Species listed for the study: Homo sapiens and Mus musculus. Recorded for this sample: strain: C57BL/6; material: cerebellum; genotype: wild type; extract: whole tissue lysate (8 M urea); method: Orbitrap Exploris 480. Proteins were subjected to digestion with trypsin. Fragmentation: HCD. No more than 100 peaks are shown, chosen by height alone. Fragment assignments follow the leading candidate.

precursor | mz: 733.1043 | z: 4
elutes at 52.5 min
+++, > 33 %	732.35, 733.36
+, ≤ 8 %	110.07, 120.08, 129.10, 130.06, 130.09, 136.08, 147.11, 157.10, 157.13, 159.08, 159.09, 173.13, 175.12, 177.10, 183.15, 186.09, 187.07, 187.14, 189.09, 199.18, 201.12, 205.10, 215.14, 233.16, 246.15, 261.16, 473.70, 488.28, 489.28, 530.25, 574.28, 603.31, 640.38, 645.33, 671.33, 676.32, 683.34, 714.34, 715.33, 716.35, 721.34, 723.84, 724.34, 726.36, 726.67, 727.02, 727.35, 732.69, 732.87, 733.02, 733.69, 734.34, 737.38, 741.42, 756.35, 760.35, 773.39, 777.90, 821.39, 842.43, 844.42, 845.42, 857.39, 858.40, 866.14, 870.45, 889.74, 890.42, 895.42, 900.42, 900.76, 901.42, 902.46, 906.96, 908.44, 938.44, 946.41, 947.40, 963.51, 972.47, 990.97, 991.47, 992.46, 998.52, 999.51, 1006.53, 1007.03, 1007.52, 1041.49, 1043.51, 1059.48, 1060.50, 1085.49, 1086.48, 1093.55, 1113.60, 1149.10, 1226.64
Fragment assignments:
| m/z | ion |
|---|---|
| 175.12 | y_1 +R |
| 246.15 | y_2 +A |
| 574.28 | y_5 +QAE |
| 645.33 | y_6 +A |
| 773.39 | y_7 +Q |
| 844.42 | y_8 +A |
| 972.47 | y_9 +Q |
| 1043.51 | y_10 +A |
| 760.35 | b_6 |
| 946.41 | b_8 +GE |
| 473.70 | b_8++ |
| 1059.48 | b_9 +L |
| 530.25 | b_9++ |
| 908.44 | b_17++ |
| 895.42 | b_26+++ |
| 721.34 | y_15-H2O++ |
| 1041.49 | b_9-H2O |
| 110.07 | imm(H) |
| 845.42 | y_8 13C |
| 947.40 | b_8 13C |
Assignment: HHQEEVGELLGQIQGCGAAQAQAQAEAR (90%)
Chemical formula: C120H193N41O43S; Monoisotopic mass: 2928.3897 Da; Cleavages seen: 12 of 27; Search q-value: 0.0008; From protein: Neurofilament heavy polypeptide (Nefh, P19246)